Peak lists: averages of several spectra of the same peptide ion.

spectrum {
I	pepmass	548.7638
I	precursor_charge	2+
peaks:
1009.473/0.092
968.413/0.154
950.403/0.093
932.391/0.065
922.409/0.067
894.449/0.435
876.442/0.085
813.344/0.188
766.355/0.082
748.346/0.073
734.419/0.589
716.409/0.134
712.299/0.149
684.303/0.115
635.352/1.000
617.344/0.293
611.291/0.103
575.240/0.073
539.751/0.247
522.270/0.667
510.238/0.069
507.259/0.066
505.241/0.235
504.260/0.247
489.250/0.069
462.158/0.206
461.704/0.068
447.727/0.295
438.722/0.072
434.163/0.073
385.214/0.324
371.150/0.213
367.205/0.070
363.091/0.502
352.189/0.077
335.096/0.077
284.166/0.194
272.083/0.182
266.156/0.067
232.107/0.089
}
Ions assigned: 284.166 is y2 +HK, 385.214 is y3 +T, 522.270 is y4 +H, 635.352 is y5 +I, 734.419 is y6 +V, 894.449 is y7 +C[Carbamidomethyl], 447.727 is y7²⁺, 1009.473 is y8 +D, 505.241 is y8²⁺, 363.091 is b3 +SDC[Carbamidomethyl], 462.158 is b4 +V, 575.240 is b5 +I, 712.299 is b6 +H, 813.344 is b7 +T, 950.403 is b8 +H, 266.156 is y2-H2O, 367.205 is y3-H2O, 504.260 is y4-H2O, 617.344 is y5-H2O, 716.409 is y6-H2O, 876.442 is y7-H2O, 438.722 is y7-H2O²⁺, 932.391 is b8-H2O, 335.096 is a3, 434.163 is a4, 684.303 is a6, 922.409 is a8, 539.751 is p-H2O²⁺, 352.189 is internal-IHT, 489.250 is internal-IHTH, 510.238 is internal-C[Carbamidomethyl]VIH
Best hit: SDC[Carbamidomethyl]VIHTHK
Estimated confidence: 0.99
Modifications: carbamidomethylation on C3
Monoisotopic mass: 1095.5131 Da
Cleavages seen: 8 of 8
Protein: Ferredoxin-3, chloroplastic (FDX3, P27788)
Taxon: Zea mays

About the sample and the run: Species sampled: Zea mays. Fragmentation = CID.